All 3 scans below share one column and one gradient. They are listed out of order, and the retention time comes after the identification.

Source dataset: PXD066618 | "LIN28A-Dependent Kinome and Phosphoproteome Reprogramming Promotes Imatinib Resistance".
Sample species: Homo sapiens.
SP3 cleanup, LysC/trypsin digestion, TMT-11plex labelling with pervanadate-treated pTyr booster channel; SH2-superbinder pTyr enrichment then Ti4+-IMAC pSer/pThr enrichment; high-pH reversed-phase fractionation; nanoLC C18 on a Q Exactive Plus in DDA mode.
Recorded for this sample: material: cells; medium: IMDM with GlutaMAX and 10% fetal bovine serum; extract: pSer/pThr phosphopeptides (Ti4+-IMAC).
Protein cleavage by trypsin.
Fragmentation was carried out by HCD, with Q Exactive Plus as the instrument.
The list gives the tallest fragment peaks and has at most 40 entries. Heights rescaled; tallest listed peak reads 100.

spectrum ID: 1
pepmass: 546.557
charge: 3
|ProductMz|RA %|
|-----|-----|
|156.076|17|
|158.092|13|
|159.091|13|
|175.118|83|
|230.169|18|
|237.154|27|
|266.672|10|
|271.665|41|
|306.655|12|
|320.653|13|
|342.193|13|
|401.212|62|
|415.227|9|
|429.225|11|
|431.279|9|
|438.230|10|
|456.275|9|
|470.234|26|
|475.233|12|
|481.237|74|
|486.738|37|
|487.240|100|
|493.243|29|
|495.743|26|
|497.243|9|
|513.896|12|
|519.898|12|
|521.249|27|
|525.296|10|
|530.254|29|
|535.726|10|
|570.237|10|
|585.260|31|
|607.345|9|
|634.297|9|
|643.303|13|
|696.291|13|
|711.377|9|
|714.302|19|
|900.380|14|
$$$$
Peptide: [+229.1629]-SRS[+79.9663]WEDS[+79.9663]PER
Confidence: almost certain, 99%
Lower-ranked matches: none in contention
Annotation:
175.118 y1
401.212 y3
237.154 b2 2+
320.653 b3 2+
535.726 b6 2+
158.092 y1-NH3
470.234 y4-H3PO4
585.260 y5-H3PO4
714.302 y6-H3PO4
900.380 y7-H3PO4
456.275 b2-NH3
271.665 b3-H3PO4 2+
429.225 b5-H3PO4 2+
486.738 b6-H3PO4 2+
570.237 b7-H3PO4 2+
513.896 precursor-H3PO4 3+
159.091 Imm-W
230.169 intact tag
RT: 53.9 min

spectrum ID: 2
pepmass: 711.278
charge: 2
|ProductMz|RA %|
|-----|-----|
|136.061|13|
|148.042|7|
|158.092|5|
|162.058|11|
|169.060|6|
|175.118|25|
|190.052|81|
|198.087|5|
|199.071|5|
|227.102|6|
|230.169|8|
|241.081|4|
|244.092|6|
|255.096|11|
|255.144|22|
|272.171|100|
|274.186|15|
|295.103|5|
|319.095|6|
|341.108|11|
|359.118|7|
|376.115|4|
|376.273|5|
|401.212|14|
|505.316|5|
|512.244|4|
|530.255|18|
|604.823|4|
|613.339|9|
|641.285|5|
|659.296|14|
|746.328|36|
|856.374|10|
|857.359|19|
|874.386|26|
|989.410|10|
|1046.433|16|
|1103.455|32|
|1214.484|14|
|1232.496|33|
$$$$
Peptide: [+42.0106]-M[+15.9949]EGGDQSEEEPR
Confidence: almost certain, 99%
Lower-ranked matches: none in contention
Annotation:
175.118 y1
272.171 y2
401.212 y3
530.255 y4
659.296 y5
746.328 y6
874.386 y7
989.410 y8
1046.433 y9
1103.455 y10
1232.496 y11
190.052 b1
319.095 b2
376.115 b3
158.092 y1-NH3
255.144 y2-NH3
512.244 y4-H2O
641.285 y5-H2O
856.374 y7-H2O
857.359 y7-NH3
1214.484 y11-H2O
255.096 b2-CH4SO
162.058 a1
227.102 EP internal
244.092 DQ internal
359.118 EGGD internal
RT: 34.1 min

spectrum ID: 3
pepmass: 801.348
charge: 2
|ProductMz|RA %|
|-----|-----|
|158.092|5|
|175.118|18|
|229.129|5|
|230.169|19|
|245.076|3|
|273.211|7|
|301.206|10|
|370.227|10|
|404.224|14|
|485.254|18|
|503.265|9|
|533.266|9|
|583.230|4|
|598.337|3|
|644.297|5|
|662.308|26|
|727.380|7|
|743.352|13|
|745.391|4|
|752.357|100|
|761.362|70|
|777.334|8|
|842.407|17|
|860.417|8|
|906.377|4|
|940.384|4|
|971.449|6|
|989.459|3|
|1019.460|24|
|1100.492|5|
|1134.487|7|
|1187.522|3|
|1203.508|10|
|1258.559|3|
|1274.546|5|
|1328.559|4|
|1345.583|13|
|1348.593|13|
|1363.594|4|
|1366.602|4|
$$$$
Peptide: [+229.1629]-AS[+79.9663]DLEDEESAAR
Confidence: almost certain, 99%
Lower-ranked matches: none in contention
Annotation:
175.118 y1
404.224 y4
533.266 y5
662.308 y6
777.334 y7
906.377 y8
1019.460 y9
1134.487 y10
301.206 b1
583.230 b3
940.384 b6
158.092 y1-NH3
229.129 y2-NH3
644.297 y6-H2O
1203.508 y11-H3PO4
370.227 b2-H3PO4
485.254 b3-H3PO4
598.337 b4-H3PO4
727.380 b5-H3PO4
842.407 b6-H3PO4
971.449 b7-H3PO4
1100.492 b8-H3PO4
1187.522 b9-H3PO4
1258.559 b10-H3PO4
273.211 a1
752.357 precursor-H3PO4 2+
245.076 ED internal
230.169 intact tag
RT: 70.2 min